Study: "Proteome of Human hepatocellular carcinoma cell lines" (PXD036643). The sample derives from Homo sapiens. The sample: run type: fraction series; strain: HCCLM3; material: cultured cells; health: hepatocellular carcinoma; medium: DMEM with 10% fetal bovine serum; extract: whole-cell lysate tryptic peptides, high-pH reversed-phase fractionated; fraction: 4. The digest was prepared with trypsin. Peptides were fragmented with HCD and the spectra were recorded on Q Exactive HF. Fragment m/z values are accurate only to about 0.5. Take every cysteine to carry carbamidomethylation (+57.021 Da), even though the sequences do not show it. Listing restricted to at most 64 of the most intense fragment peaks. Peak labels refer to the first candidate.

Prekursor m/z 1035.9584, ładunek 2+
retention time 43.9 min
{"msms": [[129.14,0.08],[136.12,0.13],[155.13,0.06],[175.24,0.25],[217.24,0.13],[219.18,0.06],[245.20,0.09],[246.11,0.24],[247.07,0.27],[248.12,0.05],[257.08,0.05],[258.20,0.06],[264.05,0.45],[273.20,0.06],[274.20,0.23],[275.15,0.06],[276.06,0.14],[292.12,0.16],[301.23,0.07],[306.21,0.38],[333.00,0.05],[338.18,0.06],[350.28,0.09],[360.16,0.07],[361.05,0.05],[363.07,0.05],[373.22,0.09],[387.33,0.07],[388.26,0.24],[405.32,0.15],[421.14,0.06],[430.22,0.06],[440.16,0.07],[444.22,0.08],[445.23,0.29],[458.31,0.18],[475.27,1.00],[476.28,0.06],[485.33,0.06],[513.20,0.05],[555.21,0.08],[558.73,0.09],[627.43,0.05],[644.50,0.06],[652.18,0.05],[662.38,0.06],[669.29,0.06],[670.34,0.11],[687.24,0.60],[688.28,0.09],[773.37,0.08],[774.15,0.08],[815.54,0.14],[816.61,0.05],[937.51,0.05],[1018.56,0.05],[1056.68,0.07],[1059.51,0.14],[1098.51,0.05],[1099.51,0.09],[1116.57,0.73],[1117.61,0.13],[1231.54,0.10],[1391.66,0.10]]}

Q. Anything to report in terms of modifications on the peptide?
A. No, there is none to report.

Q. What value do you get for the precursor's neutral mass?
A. A neutral mass of 2069.902 Da follows from (m/z − 1.00728) × 2.

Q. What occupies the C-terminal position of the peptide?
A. R, arginine.

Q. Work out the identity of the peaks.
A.
175.24  y1
338.18  y2
475.27  y3
687.24  y5
815.54  y6
1059.51  y8
1116.57  y9
558.73  y9^2
1231.54  y10
1391.66  y11
292.12  b2
405.32  b3
458.31  y3-17
669.29  y5-18
670.34  y5-17
1098.51  y9-18
1099.51  y9-17
274.20  b2-18
387.33  b3-18
388.26  b3-17
444.22  b4-18
445.23  b4-17
662.38  b6-18
937.51  b8-18
264.05  a2
136.12  imm. Y
476.28  y3 13C
688.28  y5 13C
816.61  y6 13C
1117.61  y9 13C

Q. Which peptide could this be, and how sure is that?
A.
1. QYLGMSCDGPFKPDHYR, probability 99%

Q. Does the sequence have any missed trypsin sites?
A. Zero missed sites.

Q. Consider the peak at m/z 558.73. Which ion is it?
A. m/z 558.73: y9^2, the last 9 residues (GPFKPDHYR), charge 2+.

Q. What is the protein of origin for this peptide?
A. Adenosylhomocysteinase (AHCY, P23526), residues 415 to 431.

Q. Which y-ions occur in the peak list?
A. y1, y2, y3, y5, y6, y8, y9, y10 and y11.